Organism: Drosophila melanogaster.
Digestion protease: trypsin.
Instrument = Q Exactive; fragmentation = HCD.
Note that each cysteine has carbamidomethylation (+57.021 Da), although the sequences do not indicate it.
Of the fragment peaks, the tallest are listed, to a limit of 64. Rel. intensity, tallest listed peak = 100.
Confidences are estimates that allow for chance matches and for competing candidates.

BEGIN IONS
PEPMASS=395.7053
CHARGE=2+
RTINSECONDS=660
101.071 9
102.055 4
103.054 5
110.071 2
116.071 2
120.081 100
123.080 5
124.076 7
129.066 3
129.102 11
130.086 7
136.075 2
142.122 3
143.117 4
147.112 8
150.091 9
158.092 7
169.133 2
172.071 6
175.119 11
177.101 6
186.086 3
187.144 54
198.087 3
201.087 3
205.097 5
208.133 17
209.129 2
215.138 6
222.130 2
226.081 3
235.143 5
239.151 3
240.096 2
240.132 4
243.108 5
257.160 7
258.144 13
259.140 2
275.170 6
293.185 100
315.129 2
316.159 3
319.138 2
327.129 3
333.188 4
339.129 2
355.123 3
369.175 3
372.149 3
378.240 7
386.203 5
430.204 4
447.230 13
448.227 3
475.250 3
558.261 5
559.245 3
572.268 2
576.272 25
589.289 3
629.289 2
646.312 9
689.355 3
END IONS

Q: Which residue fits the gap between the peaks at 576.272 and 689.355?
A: Here the gap is 113.083, a match for leucine or isoleucine (L/I) with its residue mass of 113.084.

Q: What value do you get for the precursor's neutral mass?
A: That works out to 789.396 Da: (m/z − 1.00728) × 2.

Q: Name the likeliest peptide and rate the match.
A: TLENGTR
Estimated confidence: confident, 99%

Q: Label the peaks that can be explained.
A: [(102.055, "imm E"), (158.092, "y1-NH3"), (175.119, "y1"), (187.144, "a2"), (215.138, "b2"), (259.140, "y2-NH3"), (316.159, "y3-NH3"), (333.188, "y3"), (430.204, "y4-NH3"), (447.230, "y4"), (558.261, "y5-H2O"), (559.245, "y5-NH3"), (576.272, "y5"), (689.355, "y6")]